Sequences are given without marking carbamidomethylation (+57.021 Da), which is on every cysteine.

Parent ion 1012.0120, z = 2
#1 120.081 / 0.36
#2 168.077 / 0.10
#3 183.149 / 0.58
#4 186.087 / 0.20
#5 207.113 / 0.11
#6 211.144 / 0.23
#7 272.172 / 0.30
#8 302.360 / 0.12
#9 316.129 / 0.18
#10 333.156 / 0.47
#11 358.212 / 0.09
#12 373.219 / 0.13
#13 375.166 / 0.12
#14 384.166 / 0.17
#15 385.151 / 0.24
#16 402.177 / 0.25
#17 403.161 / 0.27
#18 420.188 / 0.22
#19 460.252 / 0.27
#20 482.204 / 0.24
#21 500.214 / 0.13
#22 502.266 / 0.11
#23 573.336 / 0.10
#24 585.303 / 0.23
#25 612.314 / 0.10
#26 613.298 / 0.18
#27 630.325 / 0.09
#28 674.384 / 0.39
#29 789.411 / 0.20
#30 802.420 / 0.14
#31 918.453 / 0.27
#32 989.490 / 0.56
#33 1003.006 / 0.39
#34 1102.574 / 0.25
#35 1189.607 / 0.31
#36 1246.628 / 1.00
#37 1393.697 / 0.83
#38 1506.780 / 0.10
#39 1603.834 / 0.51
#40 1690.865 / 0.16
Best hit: QGFSPIFGSLAEDTISTPR [very strong]
PTMs: none; Error: +1.8 ppm; Backbone bonds with an ion: 16 of 18; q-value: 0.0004; Measured neutral mass: 2022.009 Da; Stretches of unproven order: Q1-G2, P18-R19
Peak assignments:
120.08	Imm-F
168.08	b2-H2O
183.15	int. PI-CO
186.09	b2
211.14	int. PI
272.17	y2
316.13	b3-NH3
333.16	b3
358.21	int. PIF
373.22	y3
402.18	b4-H2O
403.16	b4-NH3
420.19	b4
460.25	y4
500.21	b5-NH3
502.27	int. PIFGS
573.34	y5
612.31	b6-H2O
613.30	b6-NH3
630.33	b6
674.38	y6
789.41	y7
802.42	y15^2+
918.45	y8
989.49	y9
1003.01	precursor-H2O^2+
1102.57	y10
1189.61	y11
1246.63	y12
1393.70	y13
1506.78	y14
1603.83	y15
1690.87	y16

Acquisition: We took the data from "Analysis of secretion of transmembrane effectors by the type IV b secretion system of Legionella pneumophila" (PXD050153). organism=Legionella pneumophila. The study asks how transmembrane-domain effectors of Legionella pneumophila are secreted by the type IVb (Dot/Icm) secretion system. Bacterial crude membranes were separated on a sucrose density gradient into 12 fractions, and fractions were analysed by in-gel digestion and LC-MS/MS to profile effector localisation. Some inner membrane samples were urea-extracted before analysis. Peptides were generated by digestion with trypsin. Instrument and fragmentation method: Q Exactive, HCD.